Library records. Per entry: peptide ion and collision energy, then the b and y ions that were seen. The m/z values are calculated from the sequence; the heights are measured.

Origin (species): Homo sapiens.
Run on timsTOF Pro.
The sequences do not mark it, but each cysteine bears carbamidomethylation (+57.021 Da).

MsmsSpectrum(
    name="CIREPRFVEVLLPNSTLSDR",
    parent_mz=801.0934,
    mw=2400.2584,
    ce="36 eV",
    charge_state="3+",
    peakList=[(445.222, 92, "y(8)++"), (490.262, 35, "y(4)"), (559.266, 52, "b(4)"), (594.303, 100, "b(9)++"), (607.841, 22, "y(11)++"), (643.837, 54, "b(10)++"), (678.342, 74, "y(6)"), (700.379, 81, "b(11)++"), (756.921, 12, "b(12)++"), (792.385, 62, "y(7)"), (805.448, 14, "b(13)++"), (889.437, 82, "y(8)"), (956.509, 42, "b(16)++"), (959.488, 39, "b(7)"), (986.529, 13, "y(17)++"), (1002.521, 47, "y(9)"), (1056.567, 45, "b(18)++"), (1115.605, 76, "y(10)"), (1187.599, 64, "b(9)"), (1214.674, 27, "y(11)"), (1286.667, 29, "b(10)"), (1399.751, 22, "b(11)"), (1512.836, 11, "b(12)")]
)

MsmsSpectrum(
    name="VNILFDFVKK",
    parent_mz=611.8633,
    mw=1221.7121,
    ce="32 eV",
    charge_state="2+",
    peakList=[(214.119, 63, "b(2)"), (275.208, 9, "y(2)"), (327.203, 100, "b(3)"), (374.276, 67, "y(3)"), (521.345, 62, "y(4)"), (587.355, 19, "b(5)"), (636.372, 56, "y(5)"), (783.440, 43, "y(6)"), (896.524, 55, "y(7)"), (1009.608, 9, "y(8)"), (1123.651, 52, "y(9)")]
)

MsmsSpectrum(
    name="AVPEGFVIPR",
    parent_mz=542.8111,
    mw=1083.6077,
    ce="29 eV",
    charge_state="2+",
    peakList=[(272.172, 50, "y(2)"), (385.256, 10, "y(3)"), (484.324, 61, "y(4)"), (601.298, 21, "b(6)"), (631.393, 60, "y(5)"), (688.414, 100, "y(6)"), (813.451, 54, "b(8)"), (817.457, 66, "y(7)"), (914.509, 79, "y(8)")]
)

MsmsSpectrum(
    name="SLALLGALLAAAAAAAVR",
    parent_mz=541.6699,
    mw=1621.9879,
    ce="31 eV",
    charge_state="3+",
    peakList=[(315.190, 74, "y(7)++"), (385.245, 64, "b(4)"), (416.262, 56, "y(4)"), (487.299, 67, "y(5)"), (558.336, 12, "y(6)"), (626.387, 100, "b(7)"), (739.471, 57, "b(8)"), (771.447, 51, "y(9)"), (884.531, 38, "y(10)")]
)